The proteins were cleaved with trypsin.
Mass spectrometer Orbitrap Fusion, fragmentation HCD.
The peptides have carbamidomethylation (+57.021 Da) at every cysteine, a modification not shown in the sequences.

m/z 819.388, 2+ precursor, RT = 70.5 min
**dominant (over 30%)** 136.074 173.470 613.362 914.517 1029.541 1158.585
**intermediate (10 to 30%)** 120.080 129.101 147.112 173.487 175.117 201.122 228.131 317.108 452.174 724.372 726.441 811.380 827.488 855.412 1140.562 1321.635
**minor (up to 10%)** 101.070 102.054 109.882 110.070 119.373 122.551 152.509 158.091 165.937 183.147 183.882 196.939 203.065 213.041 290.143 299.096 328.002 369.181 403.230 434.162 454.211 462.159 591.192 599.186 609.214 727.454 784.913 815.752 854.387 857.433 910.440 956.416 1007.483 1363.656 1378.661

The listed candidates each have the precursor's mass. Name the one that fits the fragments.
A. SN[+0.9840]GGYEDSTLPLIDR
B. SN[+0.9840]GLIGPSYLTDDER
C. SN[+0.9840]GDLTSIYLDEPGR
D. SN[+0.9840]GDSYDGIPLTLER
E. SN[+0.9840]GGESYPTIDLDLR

SN[+0.9840]GGYEDSTLPLIDR, labeled A. Ion types: b and y; matched: 13 for A, 3 for B, 3 for C, 3 for D and 5 for E.

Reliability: 98%
Peak annotations:
102.054  immonium E
136.074  immonium Y
158.091  y1-NH3
175.117  y1
203.065  b2
290.143  y2
299.096  b4-H2O
317.108  b4
403.230  y3
462.159  b5-H2O
591.192  b6-H2O
609.214  b6
613.362  y5
726.441  y6
827.488  y7
914.517  y8
1029.541  y9
1140.562  y10-H2O
1158.585  y10
1321.635  y11
1378.661  y12